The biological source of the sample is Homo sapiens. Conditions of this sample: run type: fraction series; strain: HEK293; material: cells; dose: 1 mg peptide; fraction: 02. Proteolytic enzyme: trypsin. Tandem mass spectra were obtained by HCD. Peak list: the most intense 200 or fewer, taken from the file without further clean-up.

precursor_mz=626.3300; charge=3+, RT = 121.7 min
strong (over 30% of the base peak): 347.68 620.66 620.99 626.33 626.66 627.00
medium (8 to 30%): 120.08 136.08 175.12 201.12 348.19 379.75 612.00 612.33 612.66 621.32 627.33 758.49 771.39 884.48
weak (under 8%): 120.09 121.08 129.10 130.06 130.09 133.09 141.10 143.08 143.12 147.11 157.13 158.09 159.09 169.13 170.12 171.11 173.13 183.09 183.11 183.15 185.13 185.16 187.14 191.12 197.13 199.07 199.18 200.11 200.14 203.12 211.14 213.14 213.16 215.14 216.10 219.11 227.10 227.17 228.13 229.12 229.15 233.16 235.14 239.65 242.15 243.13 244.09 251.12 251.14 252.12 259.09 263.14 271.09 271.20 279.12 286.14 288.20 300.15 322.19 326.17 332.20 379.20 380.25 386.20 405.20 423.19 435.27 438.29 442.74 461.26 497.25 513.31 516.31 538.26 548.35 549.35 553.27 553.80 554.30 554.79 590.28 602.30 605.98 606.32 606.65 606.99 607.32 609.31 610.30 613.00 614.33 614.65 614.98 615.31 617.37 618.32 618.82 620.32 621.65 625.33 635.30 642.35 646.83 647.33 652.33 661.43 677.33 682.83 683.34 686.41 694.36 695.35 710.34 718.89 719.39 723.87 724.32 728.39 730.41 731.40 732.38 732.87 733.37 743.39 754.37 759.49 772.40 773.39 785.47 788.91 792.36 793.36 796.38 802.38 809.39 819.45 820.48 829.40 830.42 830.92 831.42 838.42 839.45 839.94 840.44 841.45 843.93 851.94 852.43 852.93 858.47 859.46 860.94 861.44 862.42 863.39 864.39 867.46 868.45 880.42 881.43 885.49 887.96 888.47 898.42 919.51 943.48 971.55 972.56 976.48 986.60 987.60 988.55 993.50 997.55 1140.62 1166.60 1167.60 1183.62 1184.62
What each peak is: 175.12 y1 +R | 239.65 y3(2+) +FR | 694.36 y5 +SE | 347.68 y5(2+) | 809.39 y6 +D | 405.20 y6(2+) | 880.42 y7 +A | 993.50 y8 +L | 497.25 y8(2+) | 553.80 y9(2+) +L | 618.32 y10(2+) +E | 682.83 y11(2+) +E | 732.38 y12(2+) +V | 788.91 y13(2+) +I | 839.45 y14(2+) +T | 200.11 b1 +[Carbamyl]-R | 513.31 b4 +TIV | 642.35 b5 +E | 771.39 b6 +E | 386.20 b6(2+) | 884.48 b7 +L | 442.74 b7(2+) | 997.55 b8 +L | 1183.62 b10 +AD | 851.94 b14(2+) | 158.09 y1-NH3 | 461.26 y3-NH3 | 677.33 y5-NH3 | 792.36 y6-NH3 | 862.42 y7-H2O | 863.39 y7-NH3 | 976.48 y8-NH3 | 609.31 y10-H2O(2+) | 723.87 y12-NH3(2+) | 754.37 b6-NH3 | 867.46 b7-NH3 | 1166.60 b10-NH3 | 620.32 p-H2O(3+) | 620.66 p-NH3(3+) | 626.33 p(3+) | 157.13 internal LA-CO | 185.13 internal LA | 185.16 internal IV-CO | 187.14 internal TI-CO | 197.13 internal TI-H2O | 199.18 internal LL-CO | 201.12 internal VE-CO | 213.16 internal IV | 215.14 internal TI | 227.17 internal LL | 229.12 internal VE | 243.13 internal EL | 259.09 internal EE | 300.15 internal LAD | 120.08 F immonium | 121.08 F immonium+i | 348.19 y5(2+)+i | 554.30 y9(2+)+i | 618.82 y10(2+)+i | 620.99 p-NH3(3+)+i | 621.32 p-NH3(3+)+2i | 621.65 p-NH3(3+)+3i | 626.66 p(3+)+i | 627.00 p(3+)+2i | 683.34 y11(2+)+i | 732.87 y12(2+)+i | 772.40 b6+i | 793.36 y6-NH3+i | 852.43 b14(2+)+i | 852.93 b14(2+)+2i | 864.39 y7-NH3+i | 868.45 b7-NH3+i | 881.43 y7+i | 885.49 b7+i | 1167.60 b10-NH3+i | 1184.62 b10+i
Rank 1: [Carbamyl]-RTIVEELLADSEFRR
Certainty: 0.99
Precursor error: -6.4 ppm; Organism: Homo sapiens; Order not shown by the fragments: S11-E12, F13-R14